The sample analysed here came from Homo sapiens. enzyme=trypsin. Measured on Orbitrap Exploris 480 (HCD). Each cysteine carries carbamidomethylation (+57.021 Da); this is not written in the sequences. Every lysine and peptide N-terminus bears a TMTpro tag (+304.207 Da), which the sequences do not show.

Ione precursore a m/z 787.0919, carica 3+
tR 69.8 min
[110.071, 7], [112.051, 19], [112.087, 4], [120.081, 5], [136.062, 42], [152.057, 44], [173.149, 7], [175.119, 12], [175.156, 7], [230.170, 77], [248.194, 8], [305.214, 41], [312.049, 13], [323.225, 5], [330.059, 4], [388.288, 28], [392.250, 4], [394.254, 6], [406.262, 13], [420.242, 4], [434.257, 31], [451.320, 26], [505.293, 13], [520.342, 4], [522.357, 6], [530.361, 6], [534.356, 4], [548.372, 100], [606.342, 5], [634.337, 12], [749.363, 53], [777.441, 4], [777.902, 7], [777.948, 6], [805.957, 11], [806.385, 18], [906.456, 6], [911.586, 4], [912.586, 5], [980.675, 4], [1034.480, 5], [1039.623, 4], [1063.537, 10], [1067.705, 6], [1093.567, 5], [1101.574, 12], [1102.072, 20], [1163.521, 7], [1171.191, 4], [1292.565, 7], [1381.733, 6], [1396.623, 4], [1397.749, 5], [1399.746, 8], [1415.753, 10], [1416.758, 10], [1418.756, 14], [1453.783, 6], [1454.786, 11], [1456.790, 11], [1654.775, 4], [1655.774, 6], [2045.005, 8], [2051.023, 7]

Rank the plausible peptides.
EAEDGPMEESKPK
Reliability: 0.99

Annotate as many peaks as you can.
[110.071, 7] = none, [112.051, 19] = none, [112.087, 4] = none, [120.081, 5] = none, [136.062, 42] = none, [152.057, 44] = none, [173.149, 7] = none, [175.119, 12] = none, [175.156, 7] = none, [230.170, 77] = none, [248.194, 8] = none, [305.214, 41] = intact tag, [312.049, 13] = none, [323.225, 5] = none, [330.059, 4] = none, [388.288, 28] = none, [392.250, 4] = none, [394.254, 6] = none, [406.262, 13] = a1, [420.242, 4] = none, [434.257, 31] = b1, [451.320, 26] = y1, [505.293, 13] = b2, [520.342, 4] = none, [522.357, 6] = none, [530.361, 6] = y2-18, [534.356, 4] = y4^2, [548.372, 100] = y2, [606.342, 5] = a3, [634.337, 12] = b3, [749.363, 53] = b4, [777.441, 4] = y8^2, [777.902, 7] = none, [777.948, 6] = y8^2+i, [805.957, 11] = y9^2, [806.385, 18] = b5, [906.456, 6] = b11^2, [911.586, 4] = none, [912.586, 5] = none, [980.675, 4] = y3, [1034.480, 5] = b7, [1039.623, 4] = none, [1063.537, 10] = none, [1067.705, 6] = y4, [1093.567, 5] = none, [1101.574, 12] = none, [1102.072, 20] = none, [1163.521, 7] = b8, [1171.191, 4] = none, [1292.565, 7] = b9, [1381.733, 6] = none, [1396.623, 4] = none, [1397.749, 5] = none, [1399.746, 8] = none, [1415.753, 10] = none, [1416.758, 10] = none, [1418.756, 14] = none, [1453.783, 6] = none, [1454.786, 11] = none, [1456.790, 11] = none, [1654.775, 4] = none, [1655.774, 6] = none, [2045.005, 8] = none, [2051.023, 7] = none

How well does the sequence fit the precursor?
Taking 787.0926 as the calculated m/z, the error equals -0.8 ppm.

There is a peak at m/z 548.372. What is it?
m/z 548.372 corresponds to y2, i.e. the last 2 residues (PK), charge 1+.

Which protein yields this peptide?
Troponin T, cardiac muscle (TNNT2, P45379), residues 64 to 76.